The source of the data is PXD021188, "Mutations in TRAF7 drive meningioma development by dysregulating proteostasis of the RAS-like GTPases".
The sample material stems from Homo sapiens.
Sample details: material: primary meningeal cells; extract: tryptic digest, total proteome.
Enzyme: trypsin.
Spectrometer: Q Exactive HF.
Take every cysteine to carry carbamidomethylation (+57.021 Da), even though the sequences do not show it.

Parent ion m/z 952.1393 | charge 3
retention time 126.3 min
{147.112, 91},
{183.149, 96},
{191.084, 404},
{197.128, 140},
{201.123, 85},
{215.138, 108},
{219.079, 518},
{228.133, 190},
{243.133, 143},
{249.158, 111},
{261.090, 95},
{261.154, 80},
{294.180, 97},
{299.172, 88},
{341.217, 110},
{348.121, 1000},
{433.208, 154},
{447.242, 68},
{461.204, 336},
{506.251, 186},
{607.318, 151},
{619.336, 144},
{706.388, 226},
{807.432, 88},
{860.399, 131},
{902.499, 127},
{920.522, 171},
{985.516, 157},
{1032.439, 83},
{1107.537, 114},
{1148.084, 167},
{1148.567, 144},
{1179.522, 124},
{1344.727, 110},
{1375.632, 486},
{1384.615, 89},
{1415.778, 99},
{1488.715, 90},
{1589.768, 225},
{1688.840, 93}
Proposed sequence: SMEIVPIGTTHVTLPVFGDHFEWNK 90%
Monoisotopic mass: 2853.4160 Da; Precursor error: -7.0 ppm; Explained intensity: 69%; From protein: Oxysterol-binding protein-related protein 3 (OSBPL3, Q9H4L5); Organism: Homo sapiens; Neutral mass: 2853.396 Da
Peak labels: {"348.121": "b3", "219.079": "b2", "1375.632": "y11", "191.084": "a2", "461.204": "b4", "1589.768": "y13", "1148.084": "y20++", "433.208": "a4", "607.318": "internal PIGTTH", "1148.567": "b11-H2O", "243.133": "internal EI", "197.128": "internal VP", "860.399": "y6", "1179.522": "y9", "215.138": "internal TL", "261.090": "internal ME", "1688.840": "y14", "147.112": "y1", "1488.715": "y12", "201.123": "internal VT", "1032.439": "y8", "261.154": "y2", "447.242": "y3"}